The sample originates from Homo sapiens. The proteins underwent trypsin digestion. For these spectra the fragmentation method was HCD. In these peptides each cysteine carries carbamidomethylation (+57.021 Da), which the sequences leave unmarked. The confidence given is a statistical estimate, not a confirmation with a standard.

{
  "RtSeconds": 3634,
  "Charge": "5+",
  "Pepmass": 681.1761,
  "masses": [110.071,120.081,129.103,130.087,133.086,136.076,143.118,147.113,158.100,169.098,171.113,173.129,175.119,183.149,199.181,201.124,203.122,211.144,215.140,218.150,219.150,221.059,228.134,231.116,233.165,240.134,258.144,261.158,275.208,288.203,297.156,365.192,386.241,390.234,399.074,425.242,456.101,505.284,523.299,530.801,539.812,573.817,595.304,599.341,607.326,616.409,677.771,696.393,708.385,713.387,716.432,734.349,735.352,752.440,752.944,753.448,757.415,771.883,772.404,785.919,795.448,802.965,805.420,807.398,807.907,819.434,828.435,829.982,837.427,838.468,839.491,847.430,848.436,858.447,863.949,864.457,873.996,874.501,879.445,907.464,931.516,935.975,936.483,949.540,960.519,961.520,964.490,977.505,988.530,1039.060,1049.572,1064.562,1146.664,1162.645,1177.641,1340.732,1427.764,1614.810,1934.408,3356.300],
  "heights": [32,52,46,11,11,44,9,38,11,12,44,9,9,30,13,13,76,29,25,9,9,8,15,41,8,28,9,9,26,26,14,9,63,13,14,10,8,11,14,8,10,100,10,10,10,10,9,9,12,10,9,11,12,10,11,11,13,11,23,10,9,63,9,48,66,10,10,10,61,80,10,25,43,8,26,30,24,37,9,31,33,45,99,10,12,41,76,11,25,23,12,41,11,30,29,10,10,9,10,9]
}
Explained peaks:
147.113,y1
275.208,y2
390.234,y3
616.409,y5
949.540,y8
1064.562,y9
1177.641,y10
1340.732,y11
1427.764,y12
771.883,y13²⁺
807.398,y14²⁺
863.949,y15²⁺
907.464,y16²⁺
935.975,y17²⁺
964.490,y18²⁺
879.445,b9
838.468,b17²⁺
129.103,y1-H2O
130.087,y1-NH3
931.516,y8-H2O
677.771,precursor-NH3⁵⁺
228.134,int. LGG
240.134,int. GSL-H2O
258.144,int. GSL
110.071,imm H
120.081,imm F
136.076,imm Y
807.907,y14²⁺ isotope
864.457,y15²⁺ isotope
936.483,y17²⁺ isotope
Call: GSGNLEAIHIIKKLGGSLADSYLDEGFLLDKK - 99%
Modifications: none
Elemental formula: C153H249N39O48
Calculated mass: 3400.8242 Da
Precursor mass error: +5.8 ppm
Backbone bonds with an ion: 16 of 31
Protein's organism: Homo sapiens
Observed mass: 3400.844 Da
Residues whose order the peaks leave open: G1-H9, I10-L14, E25-F27